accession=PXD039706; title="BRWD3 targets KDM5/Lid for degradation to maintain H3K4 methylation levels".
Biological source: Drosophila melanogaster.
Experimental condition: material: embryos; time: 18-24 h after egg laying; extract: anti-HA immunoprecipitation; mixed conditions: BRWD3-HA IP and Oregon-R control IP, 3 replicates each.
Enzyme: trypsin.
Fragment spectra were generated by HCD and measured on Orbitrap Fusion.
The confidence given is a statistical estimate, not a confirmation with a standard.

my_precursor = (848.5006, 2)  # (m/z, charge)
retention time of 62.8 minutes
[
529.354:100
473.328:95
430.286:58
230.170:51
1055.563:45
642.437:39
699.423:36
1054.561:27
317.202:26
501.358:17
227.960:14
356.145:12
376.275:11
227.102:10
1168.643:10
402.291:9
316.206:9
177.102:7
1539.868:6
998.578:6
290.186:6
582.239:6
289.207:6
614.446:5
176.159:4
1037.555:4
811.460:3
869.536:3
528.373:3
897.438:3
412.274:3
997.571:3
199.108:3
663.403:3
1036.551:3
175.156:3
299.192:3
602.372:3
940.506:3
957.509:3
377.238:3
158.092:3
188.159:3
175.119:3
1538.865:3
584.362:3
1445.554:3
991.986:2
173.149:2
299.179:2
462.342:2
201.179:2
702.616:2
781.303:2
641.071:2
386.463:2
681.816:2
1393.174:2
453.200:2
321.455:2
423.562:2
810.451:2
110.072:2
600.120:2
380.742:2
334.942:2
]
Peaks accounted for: 376.275 [y1], 473.328 [y2], 602.372 [y3], 699.423 [y4], 957.509 [y6], 1054.561 [y7], 317.202 [b1], 430.286 [b2], 529.354 [b3], 642.437 [b4], 997.571 [b7], 584.362 [y3-H2O], 810.451 [y5-H2O], 1036.551 [y7-H2O], 412.274 [b2-H2O], 289.207 [a1], 402.291 [a2], 501.358 [a3], 614.446 [a4], 199.108 [internal-PE-CO], 227.102 [internal-PE], 356.145 [internal-PEE], 453.200 [internal-PEEP], 582.239 [internal-PEEPE], 230.170 [cleaved tag]
Likeliest peptide: [TMT6plex]-SLVIPEEPEPK[TMT6plex]
Confidence in the match: 99%
PTMs: a TMT 6/10/11-plex tag on the N-terminus and a TMT 6/10/11-plex tag on K11; Elemental formula: C72[13C]8H132N14[15N]2O23; Mass error: +0.4 ppm; Explained intensity: 74%; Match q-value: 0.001; Taxon: Drosophila melanogaster; Measured neutral mass: 1694.987 Da